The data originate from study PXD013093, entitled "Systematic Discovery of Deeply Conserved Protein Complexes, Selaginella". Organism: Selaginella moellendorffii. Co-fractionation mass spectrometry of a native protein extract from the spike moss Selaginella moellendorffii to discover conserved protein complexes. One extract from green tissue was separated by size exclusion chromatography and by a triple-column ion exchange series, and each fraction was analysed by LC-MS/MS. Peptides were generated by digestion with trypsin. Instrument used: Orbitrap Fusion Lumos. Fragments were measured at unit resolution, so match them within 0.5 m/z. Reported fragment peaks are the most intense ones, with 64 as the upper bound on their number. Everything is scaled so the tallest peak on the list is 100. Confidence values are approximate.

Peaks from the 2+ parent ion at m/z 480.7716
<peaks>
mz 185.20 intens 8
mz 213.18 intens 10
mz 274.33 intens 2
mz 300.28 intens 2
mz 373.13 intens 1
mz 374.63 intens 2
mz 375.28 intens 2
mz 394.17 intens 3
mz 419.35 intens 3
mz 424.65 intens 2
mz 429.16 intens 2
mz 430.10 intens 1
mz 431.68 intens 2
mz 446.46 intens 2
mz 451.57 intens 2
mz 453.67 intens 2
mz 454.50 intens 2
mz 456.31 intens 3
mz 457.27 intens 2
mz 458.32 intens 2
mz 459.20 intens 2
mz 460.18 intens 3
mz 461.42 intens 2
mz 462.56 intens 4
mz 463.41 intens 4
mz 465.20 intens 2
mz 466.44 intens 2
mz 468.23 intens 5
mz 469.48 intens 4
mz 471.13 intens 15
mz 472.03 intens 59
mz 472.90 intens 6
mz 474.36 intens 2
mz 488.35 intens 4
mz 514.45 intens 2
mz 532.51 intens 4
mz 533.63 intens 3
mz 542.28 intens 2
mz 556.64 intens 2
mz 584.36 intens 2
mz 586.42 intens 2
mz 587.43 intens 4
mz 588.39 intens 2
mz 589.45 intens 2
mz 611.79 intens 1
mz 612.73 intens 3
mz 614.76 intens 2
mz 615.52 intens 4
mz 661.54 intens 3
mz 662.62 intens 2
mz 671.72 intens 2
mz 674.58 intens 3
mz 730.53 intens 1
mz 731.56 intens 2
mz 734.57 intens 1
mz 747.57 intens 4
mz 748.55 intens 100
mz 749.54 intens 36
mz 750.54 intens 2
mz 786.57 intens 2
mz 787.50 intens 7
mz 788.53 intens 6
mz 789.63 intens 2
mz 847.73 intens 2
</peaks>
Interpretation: LVSELNSAK
Chance of being right: 0.90
Mods: none
Error: -0.1 ppm
Precursor neutral mass: 959.529 Da
Order not shown by the fragments: N6-K9
Fragment annotation: 748.55 is y7+, 472.03 is prec-H2O++, 749.54 is y7+ isotope, 213.18 is b2+, 185.20 is a2+, 532.51 is y5+, 661.54 is y6+, 419.35 is y4+, 847.73 is y8+